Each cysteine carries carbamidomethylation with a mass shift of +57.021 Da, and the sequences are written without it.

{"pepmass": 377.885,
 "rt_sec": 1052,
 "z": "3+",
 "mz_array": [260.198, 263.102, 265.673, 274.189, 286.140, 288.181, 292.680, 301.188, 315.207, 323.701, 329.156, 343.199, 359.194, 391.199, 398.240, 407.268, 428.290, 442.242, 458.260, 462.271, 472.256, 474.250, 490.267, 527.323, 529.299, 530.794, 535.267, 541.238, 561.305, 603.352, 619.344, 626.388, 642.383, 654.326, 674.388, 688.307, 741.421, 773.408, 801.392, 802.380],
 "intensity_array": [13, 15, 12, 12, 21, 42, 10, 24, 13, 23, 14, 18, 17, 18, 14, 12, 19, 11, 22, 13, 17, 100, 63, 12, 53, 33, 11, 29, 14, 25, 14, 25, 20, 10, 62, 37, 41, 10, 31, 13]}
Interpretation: FDKVLAVDPK
Probability correct: 0.99
Calculated mass: 1130.6336 Da
Share of listed intensity explained: 38%
Cleavages seen: 6 of 9
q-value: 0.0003
Protein: Tetratricopeptide repeat protein (MXAN_3218, Q1D7F6)
Location: 28-37
Organism: Myxococcus xanthus
Peptide ends: one end was not made by the enzyme
Residues the ladder does not order: F1-D2, D8-K10
Marked peaks: b2 = 263.102; int AVD = 286.140; int DKV = 343.199; y3 = 359.194; b3 = 391.199; y4 = 458.260; a4 = 462.271; b4-H2O = 472.256; b4 = 490.267; y5 = 529.299; b5 = 603.352; y6 = 642.383; b6 = 674.388

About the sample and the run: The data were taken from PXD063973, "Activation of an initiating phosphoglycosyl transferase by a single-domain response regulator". Sampled organism(s): Myxococcus xanthus DK 1622. Conditions of this sample: strain: DK1622 background; material: cells. The peptides come from proteins digested with trypsin. Instrument = Orbitrap Exploris 480; fragmentation = HCD.